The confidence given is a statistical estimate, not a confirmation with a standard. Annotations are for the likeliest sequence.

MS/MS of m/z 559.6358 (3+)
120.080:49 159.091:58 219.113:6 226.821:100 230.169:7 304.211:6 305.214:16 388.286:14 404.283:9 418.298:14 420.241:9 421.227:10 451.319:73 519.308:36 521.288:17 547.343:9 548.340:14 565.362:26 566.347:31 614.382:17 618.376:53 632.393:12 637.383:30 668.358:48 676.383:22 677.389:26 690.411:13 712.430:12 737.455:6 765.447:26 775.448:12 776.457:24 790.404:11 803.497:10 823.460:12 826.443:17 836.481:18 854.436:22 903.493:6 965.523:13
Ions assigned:
| m/z | ion |
|---|---|
| 120.08 | imm F |
| 159.09 | imm W |
| 305.21 | cleaved tag |
| 420.24 | b1 |
| 451.32 | y1 |
| 521.29 | b2 |
| 548.34 | y2-H2O |
| 566.35 | y2 |
| 637.38 | y3 |
| 668.36 | b3 |
| 823.46 | y4 |
| 826.44 | a4 |
| 854.44 | b4 |
Call: [+304.2071]-DTFWWADK[+304.2071]
Assignment confidence: 99%
Chemical formula: C68[13C]14H115N13[15N]4O20; Error: +0.0 ppm; Explained intensity: 43%; Cleavages seen: 7 of 7; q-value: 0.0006; Precursor neutral mass: 1675.886 Da; Order taken from the database: none
Likely co-fragmented peptide: [+304.2071]-VDVFAEFNK[+304.2071], charge 3, m/z 559.66; its peaks: b2 519.31, y2 565.36, b3 618.38, y3 712.43, b4 765.45, b5 836.48, b6 965.52

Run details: Digestion: trypsin. The mass spectrometer was Orbitrap Fusion Lumos.